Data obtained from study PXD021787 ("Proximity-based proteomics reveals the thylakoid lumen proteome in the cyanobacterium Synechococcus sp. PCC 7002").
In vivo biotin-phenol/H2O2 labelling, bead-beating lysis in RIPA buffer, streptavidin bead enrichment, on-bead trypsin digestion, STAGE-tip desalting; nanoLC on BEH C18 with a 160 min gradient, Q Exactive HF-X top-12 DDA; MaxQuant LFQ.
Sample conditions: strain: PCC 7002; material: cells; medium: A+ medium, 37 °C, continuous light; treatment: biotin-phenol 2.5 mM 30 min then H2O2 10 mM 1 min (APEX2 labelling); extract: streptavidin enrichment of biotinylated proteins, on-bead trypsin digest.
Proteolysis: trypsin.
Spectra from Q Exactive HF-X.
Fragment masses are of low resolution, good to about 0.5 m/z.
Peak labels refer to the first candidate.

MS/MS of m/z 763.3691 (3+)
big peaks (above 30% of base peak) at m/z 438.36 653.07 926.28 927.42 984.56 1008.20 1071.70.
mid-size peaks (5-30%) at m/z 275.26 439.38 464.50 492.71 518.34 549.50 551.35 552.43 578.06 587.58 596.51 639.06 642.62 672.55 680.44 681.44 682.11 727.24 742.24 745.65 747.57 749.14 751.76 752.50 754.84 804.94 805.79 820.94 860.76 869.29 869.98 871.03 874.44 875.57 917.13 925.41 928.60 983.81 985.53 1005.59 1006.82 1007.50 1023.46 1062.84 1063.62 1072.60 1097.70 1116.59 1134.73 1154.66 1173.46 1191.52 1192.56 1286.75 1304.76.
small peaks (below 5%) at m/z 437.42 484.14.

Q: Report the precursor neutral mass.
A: Computed: 2287.085 Da. Method: (m/z − 1.00728) × 3.

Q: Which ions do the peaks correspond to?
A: 1071.70 (b(18)^2); 984.56 (y(8)); 926.28 (b(16)^2); 438.36 (y(3)); 653.07 (b(11)^2); 985.53 (y(8) M+1); 551.35 (y(4)); 578.06 (y(10)^2); 596.51 (b(10)^2); 1007.50 (b(17)^2); 681.44 (b(12)^2); 680.44 (y(5)); 1023.46 (y(17)^2); 672.55 (b(12)-H2O^2); 642.62 (y(11)^2); 917.13 (b(16)-H2O^2); 1005.59 (b(8)); 464.50 (y(7)^2); 752.50 (b(13)-H2O^2); 1134.73 (b(9)); 1154.66 (y(10)); 275.26 (y(2)); 1191.52 (b(10)); 1304.76 (b(11)); 587.58 (b(10)-H2O^2); 552.43 (y(4) M+1); 1192.56 (b(10) M+1); 874.44 (b(7)-H2O); 439.38 (y(3) M+1); 1286.75 (b(11)-H2O); 1116.59 (b(9)-H2O); 549.50 (y(9)^2); 804.94 (b(14)^2); 1097.70 (y(9))

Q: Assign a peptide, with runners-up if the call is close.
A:
1. EINMKEFIEGLGC(cam)SELYQK | 99%

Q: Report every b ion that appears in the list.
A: b8, b9, b10, b11, b12, b14, b16, b17 and b18.

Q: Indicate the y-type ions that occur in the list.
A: y2, y3, y4, y5, y7, y8, y9, y10, y11 and y17.